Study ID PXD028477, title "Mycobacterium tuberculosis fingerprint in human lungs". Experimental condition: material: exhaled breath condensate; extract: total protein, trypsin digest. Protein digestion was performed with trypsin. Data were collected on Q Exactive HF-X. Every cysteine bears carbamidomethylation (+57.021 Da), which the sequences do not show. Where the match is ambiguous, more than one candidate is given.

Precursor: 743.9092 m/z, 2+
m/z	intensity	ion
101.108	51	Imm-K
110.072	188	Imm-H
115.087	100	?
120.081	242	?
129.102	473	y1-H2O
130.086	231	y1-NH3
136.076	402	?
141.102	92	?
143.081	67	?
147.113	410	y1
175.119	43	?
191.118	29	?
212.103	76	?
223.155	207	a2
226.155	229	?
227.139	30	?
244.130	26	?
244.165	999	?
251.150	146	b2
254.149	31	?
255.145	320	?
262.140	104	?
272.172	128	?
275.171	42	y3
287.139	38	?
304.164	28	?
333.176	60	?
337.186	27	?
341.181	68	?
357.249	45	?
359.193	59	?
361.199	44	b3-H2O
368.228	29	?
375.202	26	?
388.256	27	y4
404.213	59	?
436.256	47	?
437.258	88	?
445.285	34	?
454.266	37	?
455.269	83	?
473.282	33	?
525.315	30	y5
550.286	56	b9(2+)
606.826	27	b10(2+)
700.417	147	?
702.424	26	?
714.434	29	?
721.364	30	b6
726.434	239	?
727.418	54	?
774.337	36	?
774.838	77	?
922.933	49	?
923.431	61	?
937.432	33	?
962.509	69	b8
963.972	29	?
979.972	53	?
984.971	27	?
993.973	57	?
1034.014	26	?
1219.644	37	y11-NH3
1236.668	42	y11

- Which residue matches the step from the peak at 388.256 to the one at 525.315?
  Spacing 137.059 -> histidine (H), residue mass 137.059.

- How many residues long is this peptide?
  Residues: 13.

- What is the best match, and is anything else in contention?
  HIQNIDIQHLAGK
Confidence: 99%

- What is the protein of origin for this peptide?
  Apolipoprotein B-100 (APOB, P04114, Homo sapiens), residues 2272 to 2284.

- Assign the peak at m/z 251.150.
  The peak at m/z 251.150 is the ion b2, which here means the first 2 residues (HI), charge 1+.